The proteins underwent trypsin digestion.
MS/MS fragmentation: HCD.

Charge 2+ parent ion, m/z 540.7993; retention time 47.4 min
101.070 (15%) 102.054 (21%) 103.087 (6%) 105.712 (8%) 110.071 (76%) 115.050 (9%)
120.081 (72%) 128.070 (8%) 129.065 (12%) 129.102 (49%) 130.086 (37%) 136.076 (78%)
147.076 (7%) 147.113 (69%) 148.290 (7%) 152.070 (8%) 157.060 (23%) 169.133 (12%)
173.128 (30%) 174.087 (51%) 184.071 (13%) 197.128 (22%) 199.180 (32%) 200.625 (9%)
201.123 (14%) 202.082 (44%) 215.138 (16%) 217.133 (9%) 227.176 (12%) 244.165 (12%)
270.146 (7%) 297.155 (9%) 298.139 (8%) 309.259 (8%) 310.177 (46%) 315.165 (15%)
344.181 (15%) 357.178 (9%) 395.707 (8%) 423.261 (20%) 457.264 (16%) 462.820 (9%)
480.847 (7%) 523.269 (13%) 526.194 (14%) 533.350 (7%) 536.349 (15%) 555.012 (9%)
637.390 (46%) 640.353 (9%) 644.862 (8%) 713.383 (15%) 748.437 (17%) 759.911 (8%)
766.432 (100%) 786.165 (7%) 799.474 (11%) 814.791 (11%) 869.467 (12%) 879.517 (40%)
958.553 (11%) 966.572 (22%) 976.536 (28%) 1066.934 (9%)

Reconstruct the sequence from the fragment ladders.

With a charge of 2+, the precursor at m/z 540.7993 amounts to 1079.584 Da as a neutral molecule.

y ladder from the C-terminus, baseline water + proton = 19.018:
y1 147.113: +128.095 = K
y2 310.177: +163.064 = Y
y3 423.261: +113.084 = L/I
y4 536.349: +113.088 = L/I
y5 637.390: +101.041 = T
y6 766.432: +129.042 = E
y7 879.517: +113.085 = L/I
Going from the last y ion to the whole peptide (MH+): 201.07 = possibly N + S (order not shown)

b fragments, read from the N-terminus, starting with one proton (1.007):
b2 202.082: +201.075 = possibly N + S (order not shown)
b3 315.165: +113.083 = L/I

Partial sequence: {201.075}LETLLYK. Mass does not tell L from I, so L stands for either.

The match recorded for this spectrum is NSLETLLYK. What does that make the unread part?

201.075: NS, 201.075 by calculation
Whole peptide: calculated 1079.586 Da, measured 1079.584.

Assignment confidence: 99%
Assignments: y6 (766.43), imm(Y) (136.08), y1 (147.11), a2 (174.09), y1-H2O (129.10), y2 (310.18), y5 (637.39), b2 (202.08), y7 (879.52), y1-NH3 (130.09), internal LL-CO (199.18), internal SL-CO (173.13), internal TL-H2O (197.13), imm(E) (102.05), y3 (423.26), internal TL (215.14), internal LETL (457.26), internal LET (344.18), y4 (536.35), b3 (315.17), internal SL (201.12), b2-H2O (184.07), internal LL (227.18), b3-H2O (297.16), b3-NH3 (298.14)